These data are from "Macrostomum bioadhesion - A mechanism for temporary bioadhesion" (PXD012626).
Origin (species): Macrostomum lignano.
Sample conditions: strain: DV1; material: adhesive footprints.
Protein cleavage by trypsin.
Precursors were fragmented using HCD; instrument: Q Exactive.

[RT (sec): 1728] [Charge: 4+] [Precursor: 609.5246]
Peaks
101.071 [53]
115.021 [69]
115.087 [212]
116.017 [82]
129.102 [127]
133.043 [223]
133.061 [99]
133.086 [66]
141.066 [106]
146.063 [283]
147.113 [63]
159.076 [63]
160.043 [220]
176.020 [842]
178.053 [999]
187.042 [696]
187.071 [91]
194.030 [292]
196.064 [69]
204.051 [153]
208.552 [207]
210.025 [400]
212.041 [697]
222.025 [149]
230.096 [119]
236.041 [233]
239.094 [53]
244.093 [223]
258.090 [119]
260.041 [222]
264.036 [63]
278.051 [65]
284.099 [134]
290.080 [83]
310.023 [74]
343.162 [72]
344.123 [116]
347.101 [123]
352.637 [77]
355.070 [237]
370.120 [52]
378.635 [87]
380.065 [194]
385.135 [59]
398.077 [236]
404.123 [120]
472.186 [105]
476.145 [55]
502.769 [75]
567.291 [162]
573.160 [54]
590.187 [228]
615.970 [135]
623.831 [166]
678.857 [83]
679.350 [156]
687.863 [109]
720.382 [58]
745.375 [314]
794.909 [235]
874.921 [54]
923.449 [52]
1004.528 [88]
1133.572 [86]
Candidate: ADC[Carbamidomethyl]ENPC[Carbamidomethyl]VDQIEANVC[Carbamidomethyl]RKEK, probability 99%
Precursor error: +0.7 ppm
Intensity explained: 28%
Backbone bonds with an ion: 13 of 19
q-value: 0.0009
Order taken from the database: A1-D2, A13-V15, C16-E19
Explained peaks:
147.11 y1
720.38 y5
1004.53 y8
502.77 y8²⁺
1133.57 y9
567.29 y9²⁺
623.83 y10²⁺
687.86 y11²⁺
745.38 y12²⁺
794.91 y13²⁺
874.92 y14²⁺
923.45 y15²⁺
615.97 y15³⁺
187.07 b2
347.10 b3
476.15 b4
590.19 b5
129.10 y1-H2O
678.86 y11-H2O²⁺
679.35 y11-NH3²⁺
573.16 b5-NH3
159.08 a2
343.16 int VDQ
404.12 int C[Carbamidomethyl]EN
472.19 int PC[Carbamidomethyl]VD
101.07 immonium Q
133.04 immonium C(cam)